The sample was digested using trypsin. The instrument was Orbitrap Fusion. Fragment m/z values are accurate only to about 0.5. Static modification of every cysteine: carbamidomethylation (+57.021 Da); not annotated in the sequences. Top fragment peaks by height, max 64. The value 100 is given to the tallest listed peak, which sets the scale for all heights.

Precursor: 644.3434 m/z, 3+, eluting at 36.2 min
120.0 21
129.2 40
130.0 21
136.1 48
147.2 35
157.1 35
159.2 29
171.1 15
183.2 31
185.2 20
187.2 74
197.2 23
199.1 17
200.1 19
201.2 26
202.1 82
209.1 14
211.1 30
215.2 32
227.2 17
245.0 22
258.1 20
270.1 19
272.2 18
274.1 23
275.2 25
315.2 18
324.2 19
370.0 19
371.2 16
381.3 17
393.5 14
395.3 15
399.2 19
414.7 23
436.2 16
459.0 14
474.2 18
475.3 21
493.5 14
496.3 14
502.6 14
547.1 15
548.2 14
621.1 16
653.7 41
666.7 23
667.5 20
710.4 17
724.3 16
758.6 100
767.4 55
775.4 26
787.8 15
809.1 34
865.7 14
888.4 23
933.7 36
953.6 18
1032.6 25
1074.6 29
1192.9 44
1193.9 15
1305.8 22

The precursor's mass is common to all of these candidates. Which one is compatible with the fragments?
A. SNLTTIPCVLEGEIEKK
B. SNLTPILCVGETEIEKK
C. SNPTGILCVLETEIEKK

SNLTPILCVGETEIEKK (B). Matched b and y ions by option: 8 for A, 13 for B and 5 for C.

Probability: 99%
Matched peaks:
mz,ion
129.2,y1-H2O
147.2,y1
185.2,b2-NH3
202.1,b2
275.2,y2
315.2,b3
399.2,b4-NH3
436.2,y11+++
496.3,b5-NH3
653.7,y11++
758.6,y13++
809.1,y14++
865.7,y15++
933.7,y8
1032.6,y9
1305.8,y11